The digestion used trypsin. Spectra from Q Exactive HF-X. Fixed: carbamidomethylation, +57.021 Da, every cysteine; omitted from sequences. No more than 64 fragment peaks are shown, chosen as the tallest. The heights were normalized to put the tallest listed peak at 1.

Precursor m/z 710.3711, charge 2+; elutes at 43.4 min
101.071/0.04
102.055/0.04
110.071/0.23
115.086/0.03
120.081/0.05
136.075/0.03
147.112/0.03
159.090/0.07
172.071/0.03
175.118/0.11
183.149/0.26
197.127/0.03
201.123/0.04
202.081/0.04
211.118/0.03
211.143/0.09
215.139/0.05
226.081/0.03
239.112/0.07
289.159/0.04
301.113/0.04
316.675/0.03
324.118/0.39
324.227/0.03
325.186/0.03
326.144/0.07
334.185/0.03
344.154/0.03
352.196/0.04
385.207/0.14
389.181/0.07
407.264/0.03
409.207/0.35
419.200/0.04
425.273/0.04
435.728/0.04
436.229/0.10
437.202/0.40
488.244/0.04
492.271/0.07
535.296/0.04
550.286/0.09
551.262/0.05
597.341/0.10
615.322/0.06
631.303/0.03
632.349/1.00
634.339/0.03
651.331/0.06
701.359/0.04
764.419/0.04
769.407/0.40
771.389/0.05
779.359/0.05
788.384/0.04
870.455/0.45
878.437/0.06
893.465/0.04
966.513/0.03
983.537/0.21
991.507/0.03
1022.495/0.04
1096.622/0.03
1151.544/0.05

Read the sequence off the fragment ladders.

Precursor (2+) at m/z 710.3711: neutral mass 1418.728 Da.

y series, read from the C-terminus, beginning at water plus a proton (19.018):
y1 175.118: +156.100 = R
y2 289.159: +114.041 = N
y3 436.229: +147.070 = F
y4 535.296: +99.067 = V
y5 632.349: +97.053 = P
y6 769.407: +137.058 = H
y7 870.455: +101.048 = T
y8 983.537: +113.082 = L/I
y9 1096.622: +113.085 = L/I
Subtracting the last y ion from MH+: 323.11 = a gap (could be C(+57.02) + Y, in either order)

b ladder, read from the N-terminal end, beginning with a proton (1.007):
b ion 324.118: +323.111 = a gap (could be C(+57.02) + Y, in either order)
b ion 437.202: +113.084 = L/I
b ion 550.286: +113.084 = L/I
b ion 651.331: +101.045 = T
b ion 788.384: +137.053 = H

These singly charged ions give only part of the sequence: [323.111 Da]LLTHPVFNR. L stands for leucine or isoleucine, which have the same mass.

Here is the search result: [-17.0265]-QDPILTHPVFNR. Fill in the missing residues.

[-17.0265]-QDP accounts for the 323.111 gap (calc. 323.112).
The whole peptide comes to 1418.731 Da, against 1418.728 measured.

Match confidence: firm
Peaks accounted for:
101.071: imm(Q)
110.071: imm(H)
120.081: imm(F)
175.118: y1
183.149: PI-CO internal
197.127: PV internal
211.118: TH-CO internal
211.143: PI internal
215.139: LT internal
239.112: TH internal
289.159: y2
324.118: b3
324.227: PIL internal
334.185: HPV internal
352.196: LTH internal
385.207: y6++
409.207: a4
425.273: PILT internal
435.728: y7++
436.229: y3
437.202: b4
492.271: y8++
535.296: y4
550.286: b5
597.341: y10++
615.322: y5-NH3
632.349: y5
651.331: b6
701.359: prec-H2O++
769.407: y6
788.384: b7
870.455: y7
983.537: y8
1096.622: y9